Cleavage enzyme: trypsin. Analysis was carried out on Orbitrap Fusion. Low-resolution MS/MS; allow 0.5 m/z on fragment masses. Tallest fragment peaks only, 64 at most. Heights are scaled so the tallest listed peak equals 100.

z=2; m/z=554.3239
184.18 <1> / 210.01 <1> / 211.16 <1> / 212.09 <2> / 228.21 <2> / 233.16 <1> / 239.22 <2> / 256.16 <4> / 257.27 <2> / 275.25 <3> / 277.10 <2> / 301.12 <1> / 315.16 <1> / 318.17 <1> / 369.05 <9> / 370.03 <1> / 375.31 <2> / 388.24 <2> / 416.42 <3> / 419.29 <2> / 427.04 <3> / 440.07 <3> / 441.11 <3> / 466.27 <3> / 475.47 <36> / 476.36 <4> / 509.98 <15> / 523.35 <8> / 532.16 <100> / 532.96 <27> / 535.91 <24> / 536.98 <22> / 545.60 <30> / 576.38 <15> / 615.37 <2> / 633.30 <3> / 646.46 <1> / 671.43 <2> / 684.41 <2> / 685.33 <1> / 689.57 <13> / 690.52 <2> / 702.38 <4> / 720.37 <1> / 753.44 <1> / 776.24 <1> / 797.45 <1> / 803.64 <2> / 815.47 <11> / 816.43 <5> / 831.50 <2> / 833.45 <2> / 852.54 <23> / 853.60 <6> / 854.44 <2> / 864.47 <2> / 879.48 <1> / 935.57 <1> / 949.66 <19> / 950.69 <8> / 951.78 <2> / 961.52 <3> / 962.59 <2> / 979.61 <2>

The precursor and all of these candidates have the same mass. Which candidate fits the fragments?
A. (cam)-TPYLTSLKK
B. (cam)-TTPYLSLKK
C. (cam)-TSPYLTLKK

Answer: A
Matched b and y ions by option: 15 for A, 8 for B and 7 for C.

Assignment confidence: 90%
Peak assignments: 256.16 b2; 275.25 y2; 419.29 b3; 427.04 y7 2+; 475.47 y4; 476.36 y4 isotope; 532.16 b4; 545.60 prec-H2O 2+; 576.38 y5; 615.37 b5-H2O; 633.30 b5; 689.57 y6; 690.52 y6 isotope; 702.38 b6-H2O; 815.47 b7-H2O; 816.43 b7-H2O isotope; 833.45 b7; 852.54 y7; 853.60 y7 isotope; 949.66 y8; 950.69 y8 isotope; 961.52 b8; 962.59 b8 isotope